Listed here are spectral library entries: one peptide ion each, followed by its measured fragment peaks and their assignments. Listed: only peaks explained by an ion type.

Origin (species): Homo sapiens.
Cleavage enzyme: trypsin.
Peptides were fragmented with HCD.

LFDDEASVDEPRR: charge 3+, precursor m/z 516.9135
<pre>
120.081 ... 339 [imm F]
175.118 ... 265 [y1]
233.164 ... 568 [a2]
261.158 ... 64 [b2]
279.160 ... 219 [y4++]
428.272 ... 111 [y3]
465.242 ... 183 [y8++]
529.765 ... 246 [y9++]
557.312 ... 260 [y4]
587.275 ... 409 [y10++]
644.788 ... 999 [y11++]
718.322 ... 641 [y12++]
</pre>
ID confidence: 0.99

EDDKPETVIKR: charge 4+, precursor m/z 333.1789
<pre>
158.091 ... 30 [y1-NH3]
175.118 ... 816 [y1]
208.652 ... 92 [y3++]
227.064 ... 221 [b2-H2O]
235.596 ... 48 [b4-H2O++]
258.186 ... 144 [y4++]
281.507 ... 361 [y7+++]
286.186 ... 55 [y2-NH3]
303.212 ... 625 [y2]
308.709 ... 206 [y5++]
310.139 ... 50 [PET-H2O internal]
324.204 ... 140 [y8+++]
328.149 ... 131 [PET internal]
362.546 ... 125 [y9+++]
364.226 ... 480 [y6-H2O++]
400.889 ... 89 [y10+++]
412.750 ... 234 [y7-H2O++]
416.296 ... 933 [y3]
421.756 ... 999 [y7++]
485.803 ... 43 [y8++]
515.365 ... 271 [y4]
616.412 ... 641 [y5]
727.444 ... 156 [y6-H2O]
745.454 ... 283 [y6]
842.498 ... 32 [y7]
</pre>
ID confidence: 0.99